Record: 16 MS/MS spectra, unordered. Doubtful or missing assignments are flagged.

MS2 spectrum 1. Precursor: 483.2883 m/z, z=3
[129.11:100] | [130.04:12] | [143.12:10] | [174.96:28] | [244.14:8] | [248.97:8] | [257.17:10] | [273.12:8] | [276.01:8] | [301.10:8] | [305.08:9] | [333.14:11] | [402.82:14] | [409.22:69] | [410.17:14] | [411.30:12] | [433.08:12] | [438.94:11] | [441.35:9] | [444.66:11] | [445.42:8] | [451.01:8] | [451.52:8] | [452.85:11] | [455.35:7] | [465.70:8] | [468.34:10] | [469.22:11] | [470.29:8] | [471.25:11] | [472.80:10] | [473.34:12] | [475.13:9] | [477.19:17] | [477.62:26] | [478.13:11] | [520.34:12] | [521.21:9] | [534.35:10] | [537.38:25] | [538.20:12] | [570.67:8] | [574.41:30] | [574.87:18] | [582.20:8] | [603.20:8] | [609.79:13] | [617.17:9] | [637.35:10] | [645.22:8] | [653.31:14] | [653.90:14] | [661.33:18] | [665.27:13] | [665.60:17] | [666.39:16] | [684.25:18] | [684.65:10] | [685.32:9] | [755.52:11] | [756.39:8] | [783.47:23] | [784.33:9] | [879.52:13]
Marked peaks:
y1 +R: 174.96
y3 +PH: 409.22
y4 +K: 537.38
y5 +K: 665.60
y11^2: 574.41
y12^2 +A: 609.79
y13^2 +S: 653.31
b3 +K[Methyl]SA: 301.10
b5 +PA: 469.22
b8 +TGG: 684.25
b9 +V: 783.47
b13^2: 637.35
a3: 273.12
b11^2 or y4-NH3: 520.34
precursor-H2O^3: 477.62
y3 13C: 410.17
y4 13C: 538.20
b9 13C: 784.33
Sequence: K[Methyl]SAPATGGVKKPHR [90%]
PTMs: methylation on K1
Precursor mass error: +0.8 ppm
Matched intensity: 38%
Backbone bonds with an ion: 9 of 13
Neutral mass: 1446.843 Da
Stretches of unproven order: P4-A5, T6-G8, P12-H13

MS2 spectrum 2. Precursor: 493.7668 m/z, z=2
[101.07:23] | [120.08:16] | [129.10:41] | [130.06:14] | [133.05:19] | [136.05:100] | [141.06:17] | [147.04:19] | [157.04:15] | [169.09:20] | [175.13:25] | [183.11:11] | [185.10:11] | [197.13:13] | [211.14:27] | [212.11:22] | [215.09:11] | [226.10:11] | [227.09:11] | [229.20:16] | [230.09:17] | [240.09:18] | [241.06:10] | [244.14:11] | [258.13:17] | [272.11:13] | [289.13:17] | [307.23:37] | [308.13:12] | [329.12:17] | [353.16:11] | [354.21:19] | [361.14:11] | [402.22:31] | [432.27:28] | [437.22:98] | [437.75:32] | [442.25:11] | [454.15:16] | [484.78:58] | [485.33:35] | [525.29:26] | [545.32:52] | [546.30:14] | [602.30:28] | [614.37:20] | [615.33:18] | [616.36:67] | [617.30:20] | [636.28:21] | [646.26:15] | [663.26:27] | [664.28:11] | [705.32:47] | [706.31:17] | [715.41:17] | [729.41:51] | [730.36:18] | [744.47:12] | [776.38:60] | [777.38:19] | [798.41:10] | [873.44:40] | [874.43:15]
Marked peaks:
y1 +R: 175.13
y2 +N: 289.13
y3 +I: 402.22
y4 +E[Methyl]: 545.32
y5 +A: 616.36
y6 +I: 729.41
b2 +QE: 258.13
b4 +IA: 442.25
y2-NH3: 272.11
b2-H2O: 240.09
b3-H2O: 353.16
b3-NH3: 354.21
a1: 101.07
a2: 230.09
precursor-H2O^2: 484.78
y4 13C: 546.30
y5 13C: 617.30
y6 13C: 730.36
Sequence: QEIAE[Methyl]INR [90%]
PTMs: methylation on E5
Precursor mass error: -0.2 ppm
Matched intensity: 30%
Backbone bonds with an ion: 6 of 7
Neutral mass: 985.519 Da
Stretches of unproven order: Q1-E2

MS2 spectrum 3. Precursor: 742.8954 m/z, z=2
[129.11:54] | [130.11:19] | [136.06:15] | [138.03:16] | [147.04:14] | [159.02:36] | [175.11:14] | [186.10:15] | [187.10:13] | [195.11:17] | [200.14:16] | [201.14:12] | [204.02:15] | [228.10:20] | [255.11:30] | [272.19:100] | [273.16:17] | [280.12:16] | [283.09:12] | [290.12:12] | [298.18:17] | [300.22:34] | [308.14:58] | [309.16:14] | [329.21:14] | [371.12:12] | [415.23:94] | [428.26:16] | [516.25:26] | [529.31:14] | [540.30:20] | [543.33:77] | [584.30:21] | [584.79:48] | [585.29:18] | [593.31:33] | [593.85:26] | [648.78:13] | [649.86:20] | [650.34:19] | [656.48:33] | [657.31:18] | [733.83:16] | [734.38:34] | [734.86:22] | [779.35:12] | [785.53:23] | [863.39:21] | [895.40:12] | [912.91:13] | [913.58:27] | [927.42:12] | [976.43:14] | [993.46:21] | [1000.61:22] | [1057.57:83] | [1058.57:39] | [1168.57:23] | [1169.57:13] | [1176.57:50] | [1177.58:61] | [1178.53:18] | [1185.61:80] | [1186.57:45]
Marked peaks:
y1 +K: 147.04
y2 +E[Methyl]: 290.12
y4 +PR: 543.33
y5 +L: 656.48
y6 +E: 785.53
y7 +Q: 913.58
y8 +S: 1000.61
y9 +G: 1057.57
y9^2: 529.31
y10 +Q: 1185.61
y10^2: 593.31
y11^2 +L: 649.86
b2 +WL: 300.22
b3 +Q: 428.26
y1-H2O: 129.11
a2: 272.19
precursor-H2O^2: 734.38
y5 13C: 657.31
y9 13C: 1058.57
y10 13C: 1186.57
Sequence: WLQGSQELPRE[Methyl]K [85%] / none of these [15%]
PTMs: methylation on E11
Precursor mass error: -1.4 ppm
Matched intensity: 44%
Backbone bonds with an ion: 10 of 11
Neutral mass: 1483.776 Da
Stretches of unproven order: P9-R10

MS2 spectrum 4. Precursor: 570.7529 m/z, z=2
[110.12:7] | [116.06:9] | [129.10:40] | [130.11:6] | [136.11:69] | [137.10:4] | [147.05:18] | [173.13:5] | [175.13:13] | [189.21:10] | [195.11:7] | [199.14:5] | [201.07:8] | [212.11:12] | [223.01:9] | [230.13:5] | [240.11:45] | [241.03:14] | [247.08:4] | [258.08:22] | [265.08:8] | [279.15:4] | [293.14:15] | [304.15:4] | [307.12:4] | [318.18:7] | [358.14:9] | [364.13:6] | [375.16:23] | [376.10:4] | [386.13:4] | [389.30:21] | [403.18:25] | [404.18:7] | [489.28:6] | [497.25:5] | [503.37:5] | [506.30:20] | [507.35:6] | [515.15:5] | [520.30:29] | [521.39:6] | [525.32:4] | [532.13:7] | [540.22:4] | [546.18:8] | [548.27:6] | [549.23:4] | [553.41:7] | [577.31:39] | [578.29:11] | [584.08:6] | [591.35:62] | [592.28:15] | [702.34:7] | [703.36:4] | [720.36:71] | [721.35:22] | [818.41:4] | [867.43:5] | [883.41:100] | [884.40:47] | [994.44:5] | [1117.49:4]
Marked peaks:
y1 +R: 175.13
y2 +E: 304.15
y3 +A: 375.16
y4 +M: 506.30
y5 +A: 577.31
y6 +E[Methyl]: 720.36
y7 +Y: 883.41
b2 +EQ: 258.08
y3-NH3: 358.14
y4-NH3: 489.28
y6-H2O: 702.34
y8-NH3: 994.44
b2-H2O: 240.11
b3-H2O: 403.18
b4-H2O: 546.18
a2: 230.13
Y immonium: 136.11
y3 13C: 376.10
y4 13C: 507.35
y5 13C: 578.29
y6 13C: 721.35
y7 13C: 884.40
Sequence: EQYE[Methyl]AMAER [65%] / EQYEAMAE[Methyl]R [20%] / none of these [15%]
The site of the modification is ambiguous.
Source protein: Keratin, type I cytoskeletal 13 (KRT13, P13646)
Residues: 279-287
Neutral mass: 1139.491 Da

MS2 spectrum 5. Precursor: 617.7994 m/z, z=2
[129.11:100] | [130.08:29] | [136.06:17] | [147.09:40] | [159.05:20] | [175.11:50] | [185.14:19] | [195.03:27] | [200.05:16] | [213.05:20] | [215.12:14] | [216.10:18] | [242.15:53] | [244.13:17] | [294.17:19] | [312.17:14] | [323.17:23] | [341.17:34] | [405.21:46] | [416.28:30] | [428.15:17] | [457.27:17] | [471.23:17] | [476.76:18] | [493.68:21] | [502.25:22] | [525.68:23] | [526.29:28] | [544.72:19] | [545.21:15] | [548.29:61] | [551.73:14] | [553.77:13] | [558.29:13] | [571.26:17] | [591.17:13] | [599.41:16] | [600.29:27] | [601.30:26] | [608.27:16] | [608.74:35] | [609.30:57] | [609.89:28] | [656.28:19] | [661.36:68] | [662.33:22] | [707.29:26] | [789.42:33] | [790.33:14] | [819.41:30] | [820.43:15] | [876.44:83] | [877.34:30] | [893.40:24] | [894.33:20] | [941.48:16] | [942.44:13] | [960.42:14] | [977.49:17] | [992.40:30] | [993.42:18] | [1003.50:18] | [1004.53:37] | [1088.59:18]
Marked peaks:
y1 +R: 175.11
y3 +TE: 405.21
y4 +E[Methyl]: 548.29
y5 +L: 661.36
y6 +Q: 789.42
y7 +S: 876.44
y8 +Q: 1004.53
b2-H2O: 213.05
b3-H2O: 341.17
b4-H2O: 428.15
precursor-H2O^2: 608.74
y5 13C: 662.33
y6 13C: 790.33
y7 13C: 877.34
Sequence: ETQSQLE[Methyl]TER [85%] / none of these [15%]
PTMs: methylation on E7
Precursor mass error: +0.4 ppm
Matched intensity: 32%
Backbone bonds with an ion: 7 of 9
Source protein: Desmoplakin (DSP, P15924)
Residues: 1923-1932
Neutral mass: 1233.584 Da
Stretches of unproven order: E1-T2, T8-E9

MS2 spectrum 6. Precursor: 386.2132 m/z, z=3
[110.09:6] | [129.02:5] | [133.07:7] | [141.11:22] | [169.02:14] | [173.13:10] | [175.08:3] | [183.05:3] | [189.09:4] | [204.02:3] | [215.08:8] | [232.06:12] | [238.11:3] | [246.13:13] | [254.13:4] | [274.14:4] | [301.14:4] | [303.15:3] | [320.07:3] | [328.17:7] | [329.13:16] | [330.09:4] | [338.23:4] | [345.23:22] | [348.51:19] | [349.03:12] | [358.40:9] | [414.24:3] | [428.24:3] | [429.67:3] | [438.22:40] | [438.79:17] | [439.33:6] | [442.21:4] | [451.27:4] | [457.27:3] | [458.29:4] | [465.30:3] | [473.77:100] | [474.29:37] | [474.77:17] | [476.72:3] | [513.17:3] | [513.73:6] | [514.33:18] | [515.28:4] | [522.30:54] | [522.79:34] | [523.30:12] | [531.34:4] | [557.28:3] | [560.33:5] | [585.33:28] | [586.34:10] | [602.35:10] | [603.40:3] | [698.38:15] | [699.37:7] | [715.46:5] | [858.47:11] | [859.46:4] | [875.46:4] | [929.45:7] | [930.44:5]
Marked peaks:
y1 +R: 175.08
y2 +R[Methyl]: 345.23
y2^2: 173.13
y3 +E: 474.29
y4 +G: 531.34
y5 +A: 602.35
y6 +I: 715.46
y6^2: 358.40
y7 +C[Carbamidomethyl]: 875.46
y7^2: 438.22
y8^2 +A: 473.77
y9^2 +P: 522.30
b4: 442.21
y2-NH3: 328.17
y3-NH3: 457.27
y4-NH3: 514.33
y5-NH3: 585.33
y6-NH3: 698.38
y7-NH3: 858.47
a3: 254.13
y4-NH3 13C: 515.28
y5-NH3 13C: 586.34
y5 13C: 603.40
y6-NH3 13C: 699.37
y7-NH3 13C: 859.46
Sequence: IPAC[Carbamidomethyl]IAGER[Methyl]R [70%] / IPAC[Carbamidomethyl]IAGE[Methyl]RR [15%] / IPAC[Carbamidomethyl]IAGERR[Methyl] [10%]
The site of the modification is ambiguous.
Neutral mass: 1155.618 Da

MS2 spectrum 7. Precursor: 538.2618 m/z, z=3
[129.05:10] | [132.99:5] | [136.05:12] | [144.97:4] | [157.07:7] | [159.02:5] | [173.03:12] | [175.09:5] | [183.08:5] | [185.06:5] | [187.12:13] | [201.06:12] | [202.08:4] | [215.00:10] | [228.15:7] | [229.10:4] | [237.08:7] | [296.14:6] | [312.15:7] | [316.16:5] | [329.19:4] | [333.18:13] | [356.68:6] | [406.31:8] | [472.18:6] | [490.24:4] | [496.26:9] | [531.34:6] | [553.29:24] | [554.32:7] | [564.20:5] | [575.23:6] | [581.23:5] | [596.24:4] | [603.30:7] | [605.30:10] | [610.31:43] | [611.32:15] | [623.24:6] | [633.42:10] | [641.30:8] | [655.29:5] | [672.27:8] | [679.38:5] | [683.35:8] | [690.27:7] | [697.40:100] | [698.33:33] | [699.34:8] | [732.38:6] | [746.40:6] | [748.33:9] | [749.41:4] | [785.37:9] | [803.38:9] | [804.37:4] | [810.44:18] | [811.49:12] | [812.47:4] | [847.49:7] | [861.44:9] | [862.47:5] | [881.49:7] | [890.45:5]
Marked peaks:
y3 +GSR[Methyl]: 333.18
y4 +Y: 496.26
y5 +G: 553.29
y6 +G: 610.31
y7 +S: 697.40
y8 +I: 810.44
y9 +A: 881.49
b2 +IS: 201.06
b8: 732.38
b9 +A: 803.38
y3-NH3: 316.16
y7-H2O: 679.38
b2-H2O: 183.08
b9-H2O: 785.37
b14^2 or y14-H2O^2: 641.30
Y immonium: 136.05
y6 13C: 611.32
y7 13C: 698.33
b9 13C: 804.37
y8 13C: 811.49
Sequence: ISIGGGSC[Carbamidomethyl]AISGGYGSR[Methyl] [70%] / none of these [30%]
Neutral mass: 1611.764 Da

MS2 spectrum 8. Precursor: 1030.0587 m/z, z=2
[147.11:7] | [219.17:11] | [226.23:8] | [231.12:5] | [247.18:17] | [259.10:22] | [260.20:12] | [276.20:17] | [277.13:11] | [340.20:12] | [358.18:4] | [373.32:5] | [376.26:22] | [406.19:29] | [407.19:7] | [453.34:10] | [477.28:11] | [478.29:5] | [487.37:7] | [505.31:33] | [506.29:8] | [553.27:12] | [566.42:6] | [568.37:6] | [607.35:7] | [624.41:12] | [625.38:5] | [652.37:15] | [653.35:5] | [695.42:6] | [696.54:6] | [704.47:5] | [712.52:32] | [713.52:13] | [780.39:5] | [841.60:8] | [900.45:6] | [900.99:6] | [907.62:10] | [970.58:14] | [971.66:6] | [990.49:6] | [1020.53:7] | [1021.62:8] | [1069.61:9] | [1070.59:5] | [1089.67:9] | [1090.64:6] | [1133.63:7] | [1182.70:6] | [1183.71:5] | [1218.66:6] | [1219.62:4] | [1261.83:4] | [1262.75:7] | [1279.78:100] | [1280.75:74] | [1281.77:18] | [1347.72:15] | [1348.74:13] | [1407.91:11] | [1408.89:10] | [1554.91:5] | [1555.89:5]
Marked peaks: none
Sequence: unidentified
Neutral mass: 2058.103 Da

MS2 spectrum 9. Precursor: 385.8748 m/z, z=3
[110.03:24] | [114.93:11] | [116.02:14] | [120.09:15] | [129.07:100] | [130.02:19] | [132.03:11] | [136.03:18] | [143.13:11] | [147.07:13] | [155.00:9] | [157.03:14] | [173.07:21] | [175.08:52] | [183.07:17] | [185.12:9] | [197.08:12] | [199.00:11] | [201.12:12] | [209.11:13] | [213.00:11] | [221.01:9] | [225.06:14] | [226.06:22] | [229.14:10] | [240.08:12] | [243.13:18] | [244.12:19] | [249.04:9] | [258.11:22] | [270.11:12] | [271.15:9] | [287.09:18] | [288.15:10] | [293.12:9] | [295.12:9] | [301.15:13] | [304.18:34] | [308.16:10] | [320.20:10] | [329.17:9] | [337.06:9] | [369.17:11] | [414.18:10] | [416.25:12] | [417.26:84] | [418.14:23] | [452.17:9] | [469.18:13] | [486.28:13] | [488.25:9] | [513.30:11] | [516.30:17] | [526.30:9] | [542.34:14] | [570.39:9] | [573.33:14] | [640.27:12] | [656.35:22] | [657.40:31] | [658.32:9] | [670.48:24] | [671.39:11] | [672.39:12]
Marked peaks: none
Sequence: not identified
Neutral mass: 1154.603 Da

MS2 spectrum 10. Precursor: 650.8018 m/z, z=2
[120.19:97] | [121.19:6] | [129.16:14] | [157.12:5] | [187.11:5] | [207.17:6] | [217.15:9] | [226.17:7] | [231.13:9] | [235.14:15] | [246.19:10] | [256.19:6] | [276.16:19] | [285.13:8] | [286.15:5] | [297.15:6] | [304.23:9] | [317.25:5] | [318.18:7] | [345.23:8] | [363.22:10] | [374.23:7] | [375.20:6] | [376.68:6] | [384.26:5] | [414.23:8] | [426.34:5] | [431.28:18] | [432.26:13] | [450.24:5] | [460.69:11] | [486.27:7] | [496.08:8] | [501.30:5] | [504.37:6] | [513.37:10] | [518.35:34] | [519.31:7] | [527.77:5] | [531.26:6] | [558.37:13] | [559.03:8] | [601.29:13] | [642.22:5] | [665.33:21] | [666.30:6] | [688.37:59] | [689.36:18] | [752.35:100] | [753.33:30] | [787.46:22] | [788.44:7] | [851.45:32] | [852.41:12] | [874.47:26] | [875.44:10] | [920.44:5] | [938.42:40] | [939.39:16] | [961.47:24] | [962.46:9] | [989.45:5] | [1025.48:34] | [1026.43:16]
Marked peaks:
y2 +GR[Methyl]: 246.19
y3 +A: 317.25
y4 +G: 374.23
y5 +G: 431.28
y6 +S: 518.35
y7 +M[Oxidation]: 665.33
y8 +S: 752.35
y8^2: 376.68
y9 +V: 851.45
y9^2: 426.34
y10 +S: 938.42
y11 +S: 1025.48
y11^2: 513.37
b2 +GA: 129.16
b3 +F: 276.16
b4 +S: 363.22
b5 +S: 450.24
y5-NH3: 414.23
y6-NH3: 501.30
y10-H2O: 920.44
b4-H2O: 345.23
b6-H2O: 531.26
F immonium: 120.19
y6 13C: 519.31
y7 13C: 666.30
y8 13C: 753.33
y10 13C: 939.39
y11 13C: 1026.43
Sequence: GAFSSVSM[Oxidation]SGGAGR[Methyl] [85%] / none of these [15%]
PTMs: oxidation on M8 and methylation on R14
Precursor mass error: +1.0 ppm
Matched intensity: 59%
Backbone bonds with an ion: 11 of 13
Source protein: Keratin, type II cytoskeletal 4 (KRT4, P19013)
Residues: 28-41
Neutral mass: 1299.589 Da
Stretches of unproven order: G1-A2, G13-R14

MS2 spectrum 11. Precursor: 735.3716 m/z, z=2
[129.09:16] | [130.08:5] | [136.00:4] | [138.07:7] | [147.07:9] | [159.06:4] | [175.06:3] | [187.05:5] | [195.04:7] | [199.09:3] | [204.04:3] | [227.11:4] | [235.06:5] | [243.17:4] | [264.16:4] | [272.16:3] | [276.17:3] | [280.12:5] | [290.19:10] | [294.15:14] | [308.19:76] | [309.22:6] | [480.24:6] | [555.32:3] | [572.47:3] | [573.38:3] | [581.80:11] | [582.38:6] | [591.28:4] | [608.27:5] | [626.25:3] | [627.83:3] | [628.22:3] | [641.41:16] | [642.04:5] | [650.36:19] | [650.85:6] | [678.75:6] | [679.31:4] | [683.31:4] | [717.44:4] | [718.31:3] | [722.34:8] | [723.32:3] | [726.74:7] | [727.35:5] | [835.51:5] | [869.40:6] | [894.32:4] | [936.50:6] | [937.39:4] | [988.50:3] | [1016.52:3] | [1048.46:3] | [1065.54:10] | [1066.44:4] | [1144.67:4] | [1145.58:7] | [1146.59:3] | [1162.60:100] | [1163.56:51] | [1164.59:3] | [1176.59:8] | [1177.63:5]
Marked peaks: none
Sequence: none found
Neutral mass: 1468.729 Da

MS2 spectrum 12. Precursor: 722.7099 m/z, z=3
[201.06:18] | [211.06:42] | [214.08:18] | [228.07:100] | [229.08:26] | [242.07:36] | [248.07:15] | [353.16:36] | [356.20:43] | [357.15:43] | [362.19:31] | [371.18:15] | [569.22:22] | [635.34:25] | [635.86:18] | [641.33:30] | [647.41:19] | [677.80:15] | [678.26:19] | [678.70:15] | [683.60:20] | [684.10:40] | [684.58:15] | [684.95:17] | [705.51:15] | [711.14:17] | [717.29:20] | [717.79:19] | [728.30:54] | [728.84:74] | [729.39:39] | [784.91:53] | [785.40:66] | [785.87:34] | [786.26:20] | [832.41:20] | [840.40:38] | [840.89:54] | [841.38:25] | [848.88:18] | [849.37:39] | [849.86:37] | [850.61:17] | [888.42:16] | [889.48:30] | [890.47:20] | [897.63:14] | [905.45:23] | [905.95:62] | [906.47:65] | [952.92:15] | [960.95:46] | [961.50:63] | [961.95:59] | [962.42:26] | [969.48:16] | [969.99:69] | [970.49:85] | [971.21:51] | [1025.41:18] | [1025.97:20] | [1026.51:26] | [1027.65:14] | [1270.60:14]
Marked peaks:
y2 +TK: 248.07
y3 +N: 362.19
y6 +NLK: 717.29
y7 +D: 832.41
y8 +G: 889.48
y9 +H: 1026.51
y11^2 +DQ: 635.34
y13^2 +SV: 728.84
y14^2 +I: 785.40
y15^2 +Q[Deamidated]: 849.37
y16^2 +L: 905.95
y17^2 +Q: 970.49
b2 +VQ: 228.07
b3 +Q: 356.20
y8 13C: 890.47
y9 13C: 1027.65
Sequence: VQQLQ[Deamidated]ISVDQHGDNLKNTK [50%] / VQQ[Deamidated]LQISVDQHGDNLKNTK [25%] / VQQLQISVDQ[Deamidated]HGDNLKNTK [15%]
The site of the modification is ambiguous.
Source protein: Keratin, type II cytoskeletal 4 (KRT4, P19013)
Residues: 334-352
Neutral mass: 2165.108 Da

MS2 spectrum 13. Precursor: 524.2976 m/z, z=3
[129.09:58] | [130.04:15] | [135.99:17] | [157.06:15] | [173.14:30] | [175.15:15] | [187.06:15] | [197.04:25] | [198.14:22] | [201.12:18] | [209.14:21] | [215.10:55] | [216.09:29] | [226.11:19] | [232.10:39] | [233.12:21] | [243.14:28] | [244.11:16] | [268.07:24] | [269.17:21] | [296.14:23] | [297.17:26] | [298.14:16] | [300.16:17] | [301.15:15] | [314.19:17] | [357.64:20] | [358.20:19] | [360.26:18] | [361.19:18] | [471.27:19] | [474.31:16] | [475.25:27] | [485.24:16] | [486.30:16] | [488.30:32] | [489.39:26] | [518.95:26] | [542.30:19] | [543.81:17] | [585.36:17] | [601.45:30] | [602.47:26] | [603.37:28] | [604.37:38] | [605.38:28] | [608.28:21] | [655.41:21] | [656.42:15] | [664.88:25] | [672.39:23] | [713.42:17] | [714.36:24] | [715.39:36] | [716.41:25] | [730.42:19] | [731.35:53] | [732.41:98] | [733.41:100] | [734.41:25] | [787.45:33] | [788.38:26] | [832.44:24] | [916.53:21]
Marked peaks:
y3 +K[Methyl]AK: 360.26
y4 +Q: 488.30
y5 +L: 601.45
y6 +A: 672.39
y7 +D: 787.45
y8 +E: 916.53
y10^2 +GL: 543.81
y11^2 +E: 608.28
y12^2 +L: 664.88
b2 +NK: 243.14
b4 +LE: 485.24
b6 +GL: 655.41
y1-H2O: 129.09
y2-NH3: 201.12
y4-NH3: 471.27
b2-NH3: 226.11
a2: 215.10
b5 or b10^2: 542.30
Sequence: NKLEGLEDALQK[Methyl]AK [70%] / none of these [30%]
Neutral mass: 1569.871 Da

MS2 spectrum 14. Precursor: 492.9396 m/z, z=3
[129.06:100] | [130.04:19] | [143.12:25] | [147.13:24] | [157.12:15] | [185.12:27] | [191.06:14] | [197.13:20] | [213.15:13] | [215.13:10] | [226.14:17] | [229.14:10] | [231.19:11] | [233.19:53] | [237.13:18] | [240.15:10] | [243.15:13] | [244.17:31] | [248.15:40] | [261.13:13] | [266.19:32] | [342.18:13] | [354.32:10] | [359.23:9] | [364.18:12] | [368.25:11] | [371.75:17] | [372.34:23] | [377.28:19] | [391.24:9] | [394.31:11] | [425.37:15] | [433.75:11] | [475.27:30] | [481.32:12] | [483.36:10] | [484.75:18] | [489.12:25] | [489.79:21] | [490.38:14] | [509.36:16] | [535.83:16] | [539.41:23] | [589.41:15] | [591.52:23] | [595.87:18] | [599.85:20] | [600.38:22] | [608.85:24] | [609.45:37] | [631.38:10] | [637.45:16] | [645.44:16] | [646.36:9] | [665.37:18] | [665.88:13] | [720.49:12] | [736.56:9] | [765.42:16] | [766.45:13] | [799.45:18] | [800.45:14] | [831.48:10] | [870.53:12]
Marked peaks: none
Sequence: unassigned
Neutral mass: 1475.797 Da

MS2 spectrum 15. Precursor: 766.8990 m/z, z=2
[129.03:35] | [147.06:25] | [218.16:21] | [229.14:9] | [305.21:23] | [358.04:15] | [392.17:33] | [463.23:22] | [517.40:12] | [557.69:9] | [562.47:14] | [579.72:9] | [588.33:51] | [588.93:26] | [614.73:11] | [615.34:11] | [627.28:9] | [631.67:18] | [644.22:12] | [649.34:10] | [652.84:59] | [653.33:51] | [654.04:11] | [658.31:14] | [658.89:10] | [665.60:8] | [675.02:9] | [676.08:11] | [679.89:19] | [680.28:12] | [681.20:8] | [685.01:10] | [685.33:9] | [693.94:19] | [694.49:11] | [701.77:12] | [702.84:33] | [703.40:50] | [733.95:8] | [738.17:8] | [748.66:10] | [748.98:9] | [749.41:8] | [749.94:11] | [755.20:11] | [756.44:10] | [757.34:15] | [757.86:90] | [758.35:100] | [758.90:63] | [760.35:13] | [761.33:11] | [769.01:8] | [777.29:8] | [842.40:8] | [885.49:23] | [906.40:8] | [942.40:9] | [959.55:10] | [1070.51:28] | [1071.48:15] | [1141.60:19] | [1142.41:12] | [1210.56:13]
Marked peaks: none
Sequence: none found
Neutral mass: 1531.783 Da

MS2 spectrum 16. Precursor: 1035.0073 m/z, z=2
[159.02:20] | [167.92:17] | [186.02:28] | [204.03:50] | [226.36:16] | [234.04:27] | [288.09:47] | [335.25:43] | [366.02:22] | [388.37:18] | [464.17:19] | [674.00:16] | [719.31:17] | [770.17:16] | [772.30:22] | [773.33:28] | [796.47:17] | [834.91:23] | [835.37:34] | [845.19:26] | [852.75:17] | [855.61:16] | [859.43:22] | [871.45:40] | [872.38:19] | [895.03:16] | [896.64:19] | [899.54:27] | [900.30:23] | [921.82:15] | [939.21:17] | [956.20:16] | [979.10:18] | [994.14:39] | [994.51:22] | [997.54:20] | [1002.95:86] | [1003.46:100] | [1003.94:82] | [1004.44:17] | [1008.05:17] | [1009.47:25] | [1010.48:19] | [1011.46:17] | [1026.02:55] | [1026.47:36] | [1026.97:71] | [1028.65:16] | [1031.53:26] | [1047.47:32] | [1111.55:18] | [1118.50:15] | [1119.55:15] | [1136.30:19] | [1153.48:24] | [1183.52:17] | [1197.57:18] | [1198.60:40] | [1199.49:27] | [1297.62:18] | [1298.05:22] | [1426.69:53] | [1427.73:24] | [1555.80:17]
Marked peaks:
y2 +SK: 234.04
y3 +T: 335.25
y4 +Q[Deamidated]: 464.17
y9: 1010.48
y10 +T: 1111.55
y11 +S: 1198.60
y12 +V: 1297.62
y13 +E: 1426.69
y15^2 +NK: 835.37
y17^2 +EL: 956.20
b2 +SA: 159.02
b3 +E: 288.09
b7: 772.30
b8 +V: 871.45
a10: 1031.53
precursor-H2O^2: 1026.02
precursor-NH3^2: 1026.97
b8 13C: 872.38
y11 13C: 1199.49
y13 13C: 1427.73
Sequence: SAELNKEVSTNTAM[Oxidation]IQ[Deamidated]TSK [95%]
PTMs: oxidation on M14 and deamidation on Q16
Precursor mass error: +0.3 ppm
Matched intensity: 36%
Backbone bonds with an ion: 11 of 18
Source protein: Keratin, type I cytoskeletal 13 (KRT13, P13646)
Residues: 300-318
Neutral mass: 2068.000 Da
Stretches of unproven order: S1-A2, N5-K6, N11-I15, S18-K19

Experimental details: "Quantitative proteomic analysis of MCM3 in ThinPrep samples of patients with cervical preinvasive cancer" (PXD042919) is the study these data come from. Species: Homo sapiens. Digestion enzyme: trypsin. Fragment m/z values are accurate only to about 0.5.